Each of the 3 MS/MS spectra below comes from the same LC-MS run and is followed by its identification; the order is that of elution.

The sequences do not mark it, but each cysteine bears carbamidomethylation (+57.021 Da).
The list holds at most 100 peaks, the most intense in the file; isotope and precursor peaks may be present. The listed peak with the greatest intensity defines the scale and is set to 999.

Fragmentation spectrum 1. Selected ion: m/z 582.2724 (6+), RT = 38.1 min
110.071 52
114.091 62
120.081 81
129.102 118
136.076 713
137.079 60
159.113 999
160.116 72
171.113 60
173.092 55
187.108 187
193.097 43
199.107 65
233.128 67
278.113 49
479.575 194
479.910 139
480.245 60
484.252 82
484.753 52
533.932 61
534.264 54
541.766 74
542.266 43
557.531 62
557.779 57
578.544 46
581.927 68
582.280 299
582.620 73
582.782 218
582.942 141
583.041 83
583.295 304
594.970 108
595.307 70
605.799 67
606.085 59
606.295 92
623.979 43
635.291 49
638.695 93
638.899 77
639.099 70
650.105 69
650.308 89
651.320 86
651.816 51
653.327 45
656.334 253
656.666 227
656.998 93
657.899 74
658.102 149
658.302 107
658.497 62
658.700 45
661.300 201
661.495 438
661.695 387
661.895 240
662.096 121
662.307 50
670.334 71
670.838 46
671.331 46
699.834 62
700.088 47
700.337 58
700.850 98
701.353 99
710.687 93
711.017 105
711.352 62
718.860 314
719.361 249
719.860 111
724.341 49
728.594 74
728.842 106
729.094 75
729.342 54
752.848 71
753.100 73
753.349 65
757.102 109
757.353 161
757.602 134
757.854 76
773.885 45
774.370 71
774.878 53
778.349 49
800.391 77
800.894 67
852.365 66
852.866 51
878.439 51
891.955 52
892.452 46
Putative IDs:
#1 SVGGYNDDTNKQHDTTGVYPEKDTGRHHFGR [90%]
Precursor error: +0.5 ppm; Bond coverage: 8 of 30; Measured neutral mass: 3487.591 Da; Residues the ladder does not order: S1-V2, G3-T16, G17-V18, E21-K22, T24-R26, H27-R31
Assigned peaks:
  653.327 y5+
  484.252 y8++
  541.766 y9++
  670.334 y11++
  718.860 y12++
  479.575 y12+++
  800.391 y13++
  533.932 y13+++
  878.439 y15++
  187.108 b2+
  159.113 a2+
  278.113 int GGY
  110.071 imm. H
  120.081 imm. F
  136.076 imm. Y
  137.079 imm. Y iso1
  160.116 a2+ iso1
  479.910 y12+++ iso1
  480.245 y12+++ iso2
  484.753 y8++ iso1
  534.264 y13+++ iso1
  542.266 y9++ iso1
  670.838 y11++ iso1
  719.361 y12++ iso1
  719.860 y12++ iso2
  800.894 y13++ iso1

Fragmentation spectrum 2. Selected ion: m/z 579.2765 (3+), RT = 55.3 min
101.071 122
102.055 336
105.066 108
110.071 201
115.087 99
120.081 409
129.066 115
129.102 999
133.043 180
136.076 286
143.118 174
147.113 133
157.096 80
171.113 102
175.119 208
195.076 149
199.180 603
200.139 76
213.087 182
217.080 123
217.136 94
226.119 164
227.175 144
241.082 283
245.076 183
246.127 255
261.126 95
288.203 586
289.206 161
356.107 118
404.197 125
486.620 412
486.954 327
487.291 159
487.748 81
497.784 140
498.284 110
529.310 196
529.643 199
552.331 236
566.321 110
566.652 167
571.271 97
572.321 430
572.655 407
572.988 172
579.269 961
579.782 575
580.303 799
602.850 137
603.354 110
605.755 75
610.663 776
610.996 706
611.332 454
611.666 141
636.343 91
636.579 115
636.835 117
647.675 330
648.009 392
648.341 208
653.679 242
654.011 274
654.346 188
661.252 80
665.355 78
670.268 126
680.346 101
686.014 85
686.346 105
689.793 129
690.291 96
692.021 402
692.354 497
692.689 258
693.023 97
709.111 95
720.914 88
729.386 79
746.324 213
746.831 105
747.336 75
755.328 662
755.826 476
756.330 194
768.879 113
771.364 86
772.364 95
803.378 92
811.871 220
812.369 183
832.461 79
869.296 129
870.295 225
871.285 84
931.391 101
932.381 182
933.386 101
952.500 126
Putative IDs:
#1 LLGIETKDHDDHDDL [90%]
Precursor error: +0.9 ppm; Bond coverage: 4 of 14; Measured neutral mass: 1734.808 Da; Residues the ladder does not order: G3-I4, T6-L15
Assigned peaks:
  605.755 y10++
  670.268 y11++
  755.328 y13++
  811.871 y14++
  227.175 b2+
  746.324 y13-H2O++
  199.180 a2+
  102.055 imm. E
  110.071 imm. H
  746.831 y13-H2O++ iso1
  747.336 y13-H2O++ iso2
  755.826 y13++ iso1
  756.330 y13++ iso2
  812.369 y14++ iso1

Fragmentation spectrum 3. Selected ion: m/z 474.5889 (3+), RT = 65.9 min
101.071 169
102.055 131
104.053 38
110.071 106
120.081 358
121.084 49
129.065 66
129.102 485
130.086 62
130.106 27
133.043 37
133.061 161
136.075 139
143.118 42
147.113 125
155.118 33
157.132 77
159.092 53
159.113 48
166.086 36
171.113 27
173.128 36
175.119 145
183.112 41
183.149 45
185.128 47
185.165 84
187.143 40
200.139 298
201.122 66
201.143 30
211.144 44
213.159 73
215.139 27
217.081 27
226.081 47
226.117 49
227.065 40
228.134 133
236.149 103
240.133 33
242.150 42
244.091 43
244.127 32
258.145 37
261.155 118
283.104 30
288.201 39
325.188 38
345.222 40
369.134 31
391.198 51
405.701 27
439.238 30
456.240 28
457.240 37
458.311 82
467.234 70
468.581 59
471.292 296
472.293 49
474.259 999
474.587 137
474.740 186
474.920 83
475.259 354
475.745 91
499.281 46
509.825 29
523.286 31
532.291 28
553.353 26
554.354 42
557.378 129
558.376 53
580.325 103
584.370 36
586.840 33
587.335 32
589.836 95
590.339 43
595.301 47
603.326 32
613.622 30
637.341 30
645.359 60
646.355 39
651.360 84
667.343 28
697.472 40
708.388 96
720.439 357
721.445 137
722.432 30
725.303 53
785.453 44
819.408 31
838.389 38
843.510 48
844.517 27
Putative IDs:
#1 DQCAHLLIPLNK [99%]
Precursor error: -3.4 ppm; Bond coverage: 7 of 11; Measured neutral mass: 1420.745 Da; Residues the ladder does not order: D1-Q2, A4-L6, P9-L10
Assigned peaks:
  147.113 y1+
  261.155 y2+
  471.292 y4+
  236.149 y4++
  584.370 y5+
  697.472 y6+
  509.825 y9++
  589.836 y10++
  244.091 b2+
  725.303 b6+
  838.389 b7+
  129.102 y1-H2O+
  130.086 y1-NH3+
  244.127 y2-NH3+
  645.359 y11-NH3++
  226.081 b2-H2O+
  227.065 b2-NH3+
  467.234 b8-H2O++
  468.581 precursor-H2O+++
  474.587 precursor+++
  325.188 int PLN
  369.134 int CAH
  101.071 imm. Q
  110.071 imm. H
  133.043 imm. C(cam)
  130.106 y1-H2O+ iso1
  472.293 y4+ iso1
  474.920 precursor+++ iso1
  590.339 y10++ iso1

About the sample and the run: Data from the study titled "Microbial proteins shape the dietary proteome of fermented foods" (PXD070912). The sample: material: tempeh; extract: SDS lysate, S-Trap tryptic peptides. Cleavage enzyme: trypsin. Fragmentation: HCD; instrument: Orbitrap Exploris 480.